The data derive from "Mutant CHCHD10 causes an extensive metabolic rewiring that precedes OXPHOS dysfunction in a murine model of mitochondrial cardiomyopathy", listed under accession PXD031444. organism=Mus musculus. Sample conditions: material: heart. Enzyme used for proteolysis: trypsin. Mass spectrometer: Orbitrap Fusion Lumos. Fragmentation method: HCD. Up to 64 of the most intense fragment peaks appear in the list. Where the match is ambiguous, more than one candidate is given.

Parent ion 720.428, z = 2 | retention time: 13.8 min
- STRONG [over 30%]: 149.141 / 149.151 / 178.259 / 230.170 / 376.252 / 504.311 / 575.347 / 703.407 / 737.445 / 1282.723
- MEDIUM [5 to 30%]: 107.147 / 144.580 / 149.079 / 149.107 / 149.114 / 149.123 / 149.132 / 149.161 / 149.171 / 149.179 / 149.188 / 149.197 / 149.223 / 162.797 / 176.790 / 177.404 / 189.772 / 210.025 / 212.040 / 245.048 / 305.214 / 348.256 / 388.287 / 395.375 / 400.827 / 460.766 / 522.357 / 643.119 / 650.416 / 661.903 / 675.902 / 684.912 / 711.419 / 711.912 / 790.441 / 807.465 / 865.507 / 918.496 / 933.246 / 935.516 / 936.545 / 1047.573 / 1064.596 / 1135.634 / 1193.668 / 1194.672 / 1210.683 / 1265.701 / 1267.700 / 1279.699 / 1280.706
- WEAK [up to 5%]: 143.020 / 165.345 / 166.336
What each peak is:
* 305.214 = cleaved tag
* 348.256 = a1
* 376.252 = b1
* 504.311 = b2
* 575.347 = b3
* 711.419 = p-H2O++
* 711.912 = p-NH3++
* 865.507 = y4
* 936.545 = y5
* 1047.573 = y6-NH3
* 1064.596 = y6
Best candidate: [+304.2071]-AQAREEK[+304.2071] (70%) or something else (30%)
Observed mass: 1438.841 Da